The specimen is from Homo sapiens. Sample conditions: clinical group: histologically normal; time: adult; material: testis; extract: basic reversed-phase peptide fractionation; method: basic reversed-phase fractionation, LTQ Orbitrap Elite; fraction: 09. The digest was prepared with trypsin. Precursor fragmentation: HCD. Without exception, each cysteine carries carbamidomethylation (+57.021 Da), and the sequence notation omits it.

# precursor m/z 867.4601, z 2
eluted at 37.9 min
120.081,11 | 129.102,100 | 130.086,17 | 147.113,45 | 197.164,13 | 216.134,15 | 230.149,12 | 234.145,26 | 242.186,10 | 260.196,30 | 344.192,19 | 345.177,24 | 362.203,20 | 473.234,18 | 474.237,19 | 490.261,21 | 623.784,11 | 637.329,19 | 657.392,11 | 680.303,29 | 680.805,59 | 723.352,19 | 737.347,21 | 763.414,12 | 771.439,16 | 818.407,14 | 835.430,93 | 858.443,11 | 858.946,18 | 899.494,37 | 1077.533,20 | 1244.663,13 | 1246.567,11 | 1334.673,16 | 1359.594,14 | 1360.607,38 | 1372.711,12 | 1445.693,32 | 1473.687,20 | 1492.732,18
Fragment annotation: imm F at 120.081, y1-18 at 129.102, y1-17 at 130.086, y1 at 147.113, y2-18 at 216.134, y2 at 234.145, b2 at 242.186, y3-18 at 344.192, y3-17 at 345.177, y3 at 362.203, y4-17 at 473.234, internal QPTF at 474.237, y4 at 490.261, y5 at 637.329, b7 at 657.392, b8 at 771.439, y7-17 at 818.407, y7 at 835.430, p-17(2+) at 858.946, b9 at 899.494, y9 at 1077.533, b12 at 1244.663, y12 at 1334.673, b13 at 1372.711, y14 at 1492.732
Match: KLGTSGLNQPTFQQSK
Match confidence: 99%
Also possible: nothing close
Modifications: none
Chemical formula: C75H124N22O25
Calculated mass: 1732.9108 Da
Mass error: -3.0 ppm
Share of listed intensity explained: 66%
Bonds covered: 10 of 15
Protein: CCR4-NOT transcription complex subunit 1 (CNOT1, A5YKK6)
Location: 808-823
Protein's organism: Homo sapiens
Neutral mass: 1732.906 Da